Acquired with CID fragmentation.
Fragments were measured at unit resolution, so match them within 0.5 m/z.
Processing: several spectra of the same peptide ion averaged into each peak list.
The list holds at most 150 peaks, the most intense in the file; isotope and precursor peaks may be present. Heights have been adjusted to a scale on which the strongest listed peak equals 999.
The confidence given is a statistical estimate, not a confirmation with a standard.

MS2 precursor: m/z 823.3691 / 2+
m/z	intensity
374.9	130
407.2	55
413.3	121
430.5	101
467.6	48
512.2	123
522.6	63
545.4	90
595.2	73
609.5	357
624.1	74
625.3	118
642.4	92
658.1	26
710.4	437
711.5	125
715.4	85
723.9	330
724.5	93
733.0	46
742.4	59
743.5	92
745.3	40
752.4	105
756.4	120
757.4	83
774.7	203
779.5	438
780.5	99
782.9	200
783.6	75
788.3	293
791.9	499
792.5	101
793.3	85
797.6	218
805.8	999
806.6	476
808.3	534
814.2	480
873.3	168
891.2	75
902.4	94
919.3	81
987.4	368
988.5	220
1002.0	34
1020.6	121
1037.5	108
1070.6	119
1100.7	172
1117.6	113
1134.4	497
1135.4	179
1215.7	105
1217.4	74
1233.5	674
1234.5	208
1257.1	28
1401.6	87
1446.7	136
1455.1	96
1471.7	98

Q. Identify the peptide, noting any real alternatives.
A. AQNVVM[Oxidation]NYTSM[Oxidation]EAR
Certainty: very strong

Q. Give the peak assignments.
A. y10 1233.5, y9 1134.4, prec-18^2 814.2, y6 710.4, y8 987.4, y5 609.5, y12^2 723.9, y8 13C 988.5, y10 13C 1234.5, y9 13C 1135.4, y7 873.3, y12 1446.7, y6 13C 711.5, b5 512.2, b4 413.3, b7-17 756.4, b9 1037.5, b13 1471.7, b6-17 642.4, b8-17 919.3, a7 745.3

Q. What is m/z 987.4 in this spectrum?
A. The peak at m/z 987.4 belongs to y8, i.e. the last 8 residues (NYTSMEAR), charge 1+.

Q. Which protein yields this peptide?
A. ENTH domain-containing protein C794.11c (SPCC794.11c, P78813), residues 23 to 36.